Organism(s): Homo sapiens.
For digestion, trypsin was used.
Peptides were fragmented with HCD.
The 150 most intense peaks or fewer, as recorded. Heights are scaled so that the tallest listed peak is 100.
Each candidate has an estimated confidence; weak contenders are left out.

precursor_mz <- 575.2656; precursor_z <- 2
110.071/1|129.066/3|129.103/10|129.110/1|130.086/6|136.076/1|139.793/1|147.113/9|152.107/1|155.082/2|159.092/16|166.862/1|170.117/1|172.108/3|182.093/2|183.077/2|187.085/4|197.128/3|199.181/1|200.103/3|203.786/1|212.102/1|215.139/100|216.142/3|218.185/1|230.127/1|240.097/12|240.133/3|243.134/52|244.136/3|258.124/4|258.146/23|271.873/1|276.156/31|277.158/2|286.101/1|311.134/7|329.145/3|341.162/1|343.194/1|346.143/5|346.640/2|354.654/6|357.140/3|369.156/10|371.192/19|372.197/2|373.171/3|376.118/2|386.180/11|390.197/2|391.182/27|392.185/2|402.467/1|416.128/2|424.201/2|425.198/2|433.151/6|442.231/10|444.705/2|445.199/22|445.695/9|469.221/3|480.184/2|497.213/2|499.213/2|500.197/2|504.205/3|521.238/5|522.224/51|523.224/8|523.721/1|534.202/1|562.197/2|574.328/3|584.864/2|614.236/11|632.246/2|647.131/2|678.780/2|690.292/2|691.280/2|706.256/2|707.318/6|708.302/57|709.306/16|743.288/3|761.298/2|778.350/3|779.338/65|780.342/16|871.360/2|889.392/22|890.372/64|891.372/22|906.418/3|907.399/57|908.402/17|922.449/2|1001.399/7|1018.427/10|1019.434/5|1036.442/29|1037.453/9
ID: LEQAWMN(+0.98)EK
Reliability: high, 99%
Molecular formula: C50H76N12O17S | Calculated monoisotopic mass: 1148.5172 Da | Precursor error: -0.5 ppm | Bond coverage: 8 of 8 | Observed mass: 1148.517 Da
Fragment annotation: 215.139 -> a2 | 779.338 -> y6 | 890.372 -> y7-NH3 | 708.302 -> y5 | 907.399 -> y7 | 243.134 -> b2 | 522.224 -> y4 | 276.156 -> y2 | 1036.442 -> y8 | 391.182 -> y3 | 258.146 -> y2-H2O | 889.392 -> y7-H2O | 445.199 -> y7-H2O^2+ | 891.372 -> y7-NH3 iso1 | 371.192 -> b3 | 908.402 -> y7 iso1 | 780.342 -> y6 iso1 | 159.092 -> W immonium | 709.306 -> y5 iso1 | 386.180 -> int(QAW) | 1018.427 -> y8-H2O | 129.103 -> y1-H2O | 442.231 -> b4 | 147.113 -> y1 | 1037.453 -> y8 iso1 | 523.224 -> y4 iso1 | 311.134 -> int(EQA-H2O) | 354.654 -> y5^2+ | 130.086 -> y1-NH3 | 433.151 -> int(WMN(+0.98)) | 1019.434 -> y8-H2O iso1 | 346.143 -> y5-NH3^2+ | 258.124 -> int(AW) | 172.108 -> int(QA-CO) | 200.103 -> int(QA) | 244.136 -> b2 iso1 | 373.171 -> y3-H2O | 329.145 -> int(EQA) | 216.142 -> a2 iso1 | 277.158 -> y2 iso1 | 376.118 -> int(MN(+0.98)E) | 562.197 -> int(WMN(+0.98)E) | 392.185 -> y3 iso1 | 690.292 -> y5-H2O | 372.197 -> b3 iso1 | 425.198 -> b4-NH3 | 691.280 -> y5-NH3 | 343.194 -> a3 | 230.127 -> int(AW-CO)